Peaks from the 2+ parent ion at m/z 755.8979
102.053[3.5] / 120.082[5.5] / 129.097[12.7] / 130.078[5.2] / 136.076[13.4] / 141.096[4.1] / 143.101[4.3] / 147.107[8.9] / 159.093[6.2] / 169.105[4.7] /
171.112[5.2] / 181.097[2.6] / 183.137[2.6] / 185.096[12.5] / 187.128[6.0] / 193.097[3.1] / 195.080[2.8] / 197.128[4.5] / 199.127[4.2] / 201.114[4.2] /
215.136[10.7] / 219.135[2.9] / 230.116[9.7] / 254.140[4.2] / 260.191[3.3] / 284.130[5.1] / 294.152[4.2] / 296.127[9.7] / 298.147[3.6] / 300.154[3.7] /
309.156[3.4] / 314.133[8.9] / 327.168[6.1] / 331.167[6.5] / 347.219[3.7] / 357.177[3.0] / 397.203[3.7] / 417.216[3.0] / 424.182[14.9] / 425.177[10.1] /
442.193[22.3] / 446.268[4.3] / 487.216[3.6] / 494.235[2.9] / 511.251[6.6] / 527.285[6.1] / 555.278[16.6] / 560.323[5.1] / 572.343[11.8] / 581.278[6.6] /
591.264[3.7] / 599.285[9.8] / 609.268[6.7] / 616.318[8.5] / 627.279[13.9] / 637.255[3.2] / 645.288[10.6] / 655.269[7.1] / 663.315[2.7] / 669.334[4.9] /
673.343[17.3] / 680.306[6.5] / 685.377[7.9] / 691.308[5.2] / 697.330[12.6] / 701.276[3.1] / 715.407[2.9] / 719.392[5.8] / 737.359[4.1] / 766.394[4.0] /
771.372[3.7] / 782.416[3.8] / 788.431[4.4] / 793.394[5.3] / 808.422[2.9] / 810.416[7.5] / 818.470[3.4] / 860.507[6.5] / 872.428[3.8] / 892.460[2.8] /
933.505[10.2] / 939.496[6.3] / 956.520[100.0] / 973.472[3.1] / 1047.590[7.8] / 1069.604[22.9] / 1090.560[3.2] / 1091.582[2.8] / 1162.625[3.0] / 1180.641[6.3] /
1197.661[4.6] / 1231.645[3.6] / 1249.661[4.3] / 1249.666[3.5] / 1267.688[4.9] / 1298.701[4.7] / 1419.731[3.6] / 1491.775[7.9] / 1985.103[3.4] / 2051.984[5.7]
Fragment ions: 159.093 imm W; 296.127 b3-H2O; 300.154 int ADL; 309.156 int PTQ-H2O; 314.133 b3; 327.168 int PTQ; 424.182 b4-H2O; 442.193 b4; 511.251 int PADLN; 527.285 a5; 555.278 b5; 560.323 y4; 697.330 int PADLNW; 788.431 y6; 939.496 y8-NH3; 956.520 y8; 1069.604 y9; 1180.641 y10-NH3; 1197.661 y10; 1298.701 y11
Potential peptides:
1. DPTQLPADLNWIK - very high, 99%
Mods: none; Molecular formula: C69H107N17O21; Cleavages seen: 6 of 12; Residues whose order the peaks leave open: D1-P2, P6-A7, D8-L9, N10-K13

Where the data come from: Proteins were proteolysed with trypsin.